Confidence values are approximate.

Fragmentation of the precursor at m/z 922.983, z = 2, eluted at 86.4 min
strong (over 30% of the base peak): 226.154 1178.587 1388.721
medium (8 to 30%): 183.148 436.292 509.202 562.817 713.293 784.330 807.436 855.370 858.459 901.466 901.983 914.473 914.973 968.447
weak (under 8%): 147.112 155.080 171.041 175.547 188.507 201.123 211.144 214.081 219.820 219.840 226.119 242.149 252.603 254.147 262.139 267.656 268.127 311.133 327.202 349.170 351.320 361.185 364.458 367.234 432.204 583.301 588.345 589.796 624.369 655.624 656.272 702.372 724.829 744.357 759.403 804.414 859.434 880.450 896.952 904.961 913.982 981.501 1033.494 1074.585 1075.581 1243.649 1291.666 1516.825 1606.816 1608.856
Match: [Carbamyl]-STPKPIPILAAGFC[Carbamidomethyl]SDK [near certain, 99%]
Formula: C82H133N21O25S
Calculated mass: 1843.9502 Da
Intensity explained: 69%
Cleavages seen: 14 of 16
Protein: WD repeat-containing protein 43 (WDR43, Q15061)
Protein's organism: Homo sapiens
Precursor neutral mass: 1843.951 Da
Order not fixed by the main ion series: S1-T2, P7-I8
Identified fragments: y1 = 147.112, int PI-28 = 183.148, int PI = 211.144, b2-18 = 214.081, int PK = 226.154, y2 = 262.139, b3-18 = 311.133, int TPK = 327.202, y3 = 349.170, int PKPI = 436.292, y4 = 509.202, y11^2 = 589.796, y5 = 656.272, y6 = 713.293, y7 = 784.330, y15^2 = 807.436, y8 = 855.370, parent-18^2 = 913.982, parent-17^2 = 914.473, parent-17^2+i = 914.973, y9 = 968.447, y11 = 1178.587, y12 = 1291.666, y13 = 1388.721, y14 = 1516.825

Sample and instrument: Taxon: Homo sapiens. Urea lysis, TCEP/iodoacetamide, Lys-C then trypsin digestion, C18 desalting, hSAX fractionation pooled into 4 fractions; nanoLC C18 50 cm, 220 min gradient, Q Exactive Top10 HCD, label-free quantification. The sample: strain: NB4; material: cells; medium: RPMI-1640; method: label-free nanoLC-MS/MS, Q Exactive, Top10 HCD. Proteins were proteolysed with trypsin. Fragmentation = HCD.